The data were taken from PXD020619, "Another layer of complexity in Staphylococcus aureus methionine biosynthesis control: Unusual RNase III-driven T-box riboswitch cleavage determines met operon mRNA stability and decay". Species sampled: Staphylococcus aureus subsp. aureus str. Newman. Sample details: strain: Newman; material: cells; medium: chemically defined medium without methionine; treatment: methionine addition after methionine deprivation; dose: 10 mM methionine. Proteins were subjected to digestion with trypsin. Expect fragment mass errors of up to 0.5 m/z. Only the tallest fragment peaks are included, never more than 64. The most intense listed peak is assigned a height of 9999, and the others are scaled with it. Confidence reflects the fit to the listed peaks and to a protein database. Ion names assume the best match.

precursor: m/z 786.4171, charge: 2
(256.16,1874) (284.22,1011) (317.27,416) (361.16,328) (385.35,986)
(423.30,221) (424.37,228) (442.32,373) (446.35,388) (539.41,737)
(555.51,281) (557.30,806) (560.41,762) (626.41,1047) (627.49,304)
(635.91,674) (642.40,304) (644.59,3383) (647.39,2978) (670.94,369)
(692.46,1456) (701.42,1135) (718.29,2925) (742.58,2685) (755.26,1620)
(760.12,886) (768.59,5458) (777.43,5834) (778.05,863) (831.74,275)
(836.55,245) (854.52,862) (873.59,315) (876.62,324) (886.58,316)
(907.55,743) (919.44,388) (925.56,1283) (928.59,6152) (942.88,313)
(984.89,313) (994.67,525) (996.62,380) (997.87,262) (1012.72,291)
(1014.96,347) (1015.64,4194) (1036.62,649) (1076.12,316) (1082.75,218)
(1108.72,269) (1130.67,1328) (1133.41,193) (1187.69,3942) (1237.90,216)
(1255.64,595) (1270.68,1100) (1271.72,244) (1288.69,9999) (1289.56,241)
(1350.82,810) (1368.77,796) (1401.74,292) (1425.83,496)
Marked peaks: 317.27 -> y(3) +LGK, 446.35 -> y(4) +E, 560.41 -> y(5) +N, 647.39 -> y(6) +S, 718.29 -> y(7) +A, 928.59 -> y(9) +PL, 1015.64 -> y(10) +S, 1130.67 -> y(11) +D, 1187.69 -> y(12) +G, 1288.69 -> y(13) +T, 1401.74 -> y(14) +L, 284.22 -> b(2) +(cam)-LL, 385.35 -> b(3) +T, 442.32 -> b(4) +G, 557.30 -> b(5) +D, 854.52 -> b(8) +SPL, 925.56 -> b(9) +A, 1012.72 -> b(10) +S, 1255.64 -> b(12) +NE, 1368.77 -> b(13) +L, 1425.83 -> b(14) +G, 1270.68 -> y(13)-H2O, 635.91 -> y(13)-H2O++, 692.46 -> y(14)-H2O++, 424.37 -> b(4)-H2O, 539.41 -> b(5)-H2O, 626.41 -> b(6)-H2O, 836.55 -> b(8)-H2O, 907.55 -> b(9)-H2O, 994.67 -> b(10)-H2O, 1108.72 -> b(11)-H2O, 1350.82 -> b(13)-H2O, 256.16 -> a(2), 644.59 -> y(13)++ or b(6), 701.42 -> y(7)-NH3 or y(14)++, 777.43 -> prec-H2O++, 627.49 -> b(6)-H2O 13C, 1289.56 -> y(13) 13C
Best hit: (cam)-LLTGDSPLASNELGK
Assignment confidence: 0.75
Observed mass: 1570.820 Da